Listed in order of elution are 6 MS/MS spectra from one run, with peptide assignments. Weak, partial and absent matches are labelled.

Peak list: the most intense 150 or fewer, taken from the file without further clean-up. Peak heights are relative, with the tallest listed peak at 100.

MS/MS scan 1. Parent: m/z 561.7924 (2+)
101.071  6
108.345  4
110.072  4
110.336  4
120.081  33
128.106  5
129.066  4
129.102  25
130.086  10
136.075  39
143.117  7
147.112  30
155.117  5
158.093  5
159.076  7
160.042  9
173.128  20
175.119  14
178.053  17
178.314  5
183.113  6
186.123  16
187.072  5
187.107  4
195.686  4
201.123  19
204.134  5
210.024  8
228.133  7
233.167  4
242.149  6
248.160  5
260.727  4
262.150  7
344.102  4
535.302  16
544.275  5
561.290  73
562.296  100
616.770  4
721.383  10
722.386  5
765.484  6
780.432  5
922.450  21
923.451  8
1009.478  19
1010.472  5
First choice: LSSNWSSLTK
ID confidence: 95%
Also possible: nothing close
Calculated monoisotopic mass: 1121.5717 Da
Cleavages seen: 6 of 9
Observed mass: 1121.570 Da
Explained peaks:
m/z 147.112: y1
m/z 129.102: y1-H2O
m/z 922.450: y8
m/z 173.128: a2
m/z 201.123: b2
m/z 1009.478: y9
m/z 535.302: y5
m/z 721.383: y6
m/z 130.086: y1-NH3
m/z 923.451: y8 13C
m/z 183.113: b2-H2O
m/z 248.160: y2
m/z 722.386: y6 13C

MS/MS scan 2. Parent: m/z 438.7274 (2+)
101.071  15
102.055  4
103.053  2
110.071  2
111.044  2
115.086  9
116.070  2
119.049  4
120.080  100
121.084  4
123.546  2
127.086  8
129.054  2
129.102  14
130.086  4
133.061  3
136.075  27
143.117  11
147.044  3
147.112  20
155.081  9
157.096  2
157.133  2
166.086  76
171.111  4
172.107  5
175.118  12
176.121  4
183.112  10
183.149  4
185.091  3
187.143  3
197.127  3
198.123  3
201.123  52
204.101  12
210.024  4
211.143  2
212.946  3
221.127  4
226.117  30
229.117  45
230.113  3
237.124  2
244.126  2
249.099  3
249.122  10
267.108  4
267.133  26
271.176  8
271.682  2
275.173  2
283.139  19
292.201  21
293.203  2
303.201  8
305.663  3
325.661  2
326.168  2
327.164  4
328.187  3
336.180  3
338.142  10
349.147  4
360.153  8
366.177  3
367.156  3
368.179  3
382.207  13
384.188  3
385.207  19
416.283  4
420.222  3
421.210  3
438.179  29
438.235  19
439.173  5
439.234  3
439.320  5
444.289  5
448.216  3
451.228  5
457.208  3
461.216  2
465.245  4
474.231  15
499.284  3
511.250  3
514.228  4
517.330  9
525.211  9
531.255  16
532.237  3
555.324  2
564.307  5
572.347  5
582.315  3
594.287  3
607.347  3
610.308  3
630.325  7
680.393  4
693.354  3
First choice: no reliable match
Observed mass: 875.440 Da

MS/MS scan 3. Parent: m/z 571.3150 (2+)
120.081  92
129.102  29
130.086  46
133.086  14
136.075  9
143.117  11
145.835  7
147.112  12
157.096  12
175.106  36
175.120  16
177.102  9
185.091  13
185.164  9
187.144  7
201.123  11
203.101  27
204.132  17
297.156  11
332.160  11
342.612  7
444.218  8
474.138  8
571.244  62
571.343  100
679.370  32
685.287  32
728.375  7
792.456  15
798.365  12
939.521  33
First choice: TTFLNTFIGK
ID confidence: 90%
Also possible: nothing close
Calculated monoisotopic mass: 1140.6179 Da
Cleavages seen: 5 of 9
Observed mass: 1140.615 Da
Explained peaks:
m/z 120.081: F immonium
m/z 130.086: y1-NH3
m/z 175.106: a2
m/z 939.521: y8
m/z 679.370: y6
m/z 129.102: y1-H2O
m/z 203.101: b2
m/z 204.132: y2
m/z 792.456: y7
m/z 185.091: b2-H2O
m/z 147.112: y1
m/z 332.160: b3-H2O

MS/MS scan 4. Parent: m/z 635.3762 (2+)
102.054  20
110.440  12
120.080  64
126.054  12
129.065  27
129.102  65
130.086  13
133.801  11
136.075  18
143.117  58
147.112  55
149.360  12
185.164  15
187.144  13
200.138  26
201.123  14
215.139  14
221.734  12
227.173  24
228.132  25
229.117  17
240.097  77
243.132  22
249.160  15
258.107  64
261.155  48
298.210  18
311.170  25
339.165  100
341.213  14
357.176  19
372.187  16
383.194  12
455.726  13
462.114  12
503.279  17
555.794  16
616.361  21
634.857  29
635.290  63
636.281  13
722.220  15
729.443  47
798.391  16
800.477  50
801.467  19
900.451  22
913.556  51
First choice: EQVLALIIENK
ID confidence: 98%
Also possible: nothing close
Calculated monoisotopic mass: 1268.7340 Da
Cleavages seen: 8 of 10
Observed mass: 1268.738 Da
Explained peaks:
m/z 339.165: b3-H2O
m/z 240.097: b2-H2O
m/z 129.102: y1-H2O
m/z 258.107: b2
m/z 147.112: y1
m/z 913.556: y8
m/z 800.477: y7
m/z 261.155: y2
m/z 729.443: y6
m/z 200.138: int QV-CO
m/z 228.132: int QV
m/z 227.173: int LI
m/z 243.132: int IE
m/z 616.361: y5
m/z 102.054: a1
m/z 357.176: b3
m/z 298.210: int LAL
m/z 503.279: y4
m/z 372.187: y3-H2O
m/z 215.139: int IE-CO
m/z 341.213: int QVL
m/z 130.086: y1-NH3

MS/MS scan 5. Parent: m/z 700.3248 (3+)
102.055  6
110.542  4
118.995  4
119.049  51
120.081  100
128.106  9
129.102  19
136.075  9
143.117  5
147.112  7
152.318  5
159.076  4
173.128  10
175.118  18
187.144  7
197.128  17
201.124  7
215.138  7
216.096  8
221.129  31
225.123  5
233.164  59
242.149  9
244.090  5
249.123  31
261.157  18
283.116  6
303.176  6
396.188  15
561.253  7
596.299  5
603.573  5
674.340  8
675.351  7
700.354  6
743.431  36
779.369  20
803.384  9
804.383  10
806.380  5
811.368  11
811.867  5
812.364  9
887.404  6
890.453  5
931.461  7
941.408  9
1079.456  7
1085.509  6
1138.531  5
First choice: no confident match
Observed mass: 2097.953 Da

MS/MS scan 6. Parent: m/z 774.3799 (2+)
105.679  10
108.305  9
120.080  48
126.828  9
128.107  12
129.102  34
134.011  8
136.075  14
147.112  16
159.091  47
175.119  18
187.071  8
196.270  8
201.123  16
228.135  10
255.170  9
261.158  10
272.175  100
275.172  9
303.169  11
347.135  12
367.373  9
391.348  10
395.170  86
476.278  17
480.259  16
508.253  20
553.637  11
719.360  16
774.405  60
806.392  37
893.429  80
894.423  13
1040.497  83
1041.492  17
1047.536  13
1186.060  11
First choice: [Gln->pyro-Glu]-QPWIFSSGADSTIR
ID confidence: 95%
Also possible: nothing close
Calculated monoisotopic mass: 1546.7416 Da
Cleavages seen: 7 of 13
Observed mass: 1546.745 Da
Explained peaks:
m/z 395.170: b3
m/z 1040.497: y10
m/z 893.429: y9
m/z 120.080: F immonium
m/z 159.091: W immonium
m/z 806.392: y8
m/z 508.253: b4
m/z 175.119: y1
m/z 476.278: y4
m/z 1041.492: y10 13C
m/z 719.360: y7
m/z 480.259: a4
m/z 261.158: int IF
m/z 187.071: int AD

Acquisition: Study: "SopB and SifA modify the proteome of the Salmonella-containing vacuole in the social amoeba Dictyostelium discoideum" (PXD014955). The study covers Dictyostelium discoideum and Salmonella enterica subsp. enterica serovar Typhimurium str. 14028S. Vacuole-enriched fractions run on NuPAGE 4-12% gel, each lane cut into 10 slices, reduced, alkylated, in-gel trypsin digestion, C18 desalting; nano-LC (EASY-nLC 1000, 15 cm C18, 30 min gradient) on Q Exactive Plus, DDA top-10 HCD. Sample details: fraction: gel slice 4. enzyme=trypsin. For these spectra the fragmentation method was HCD.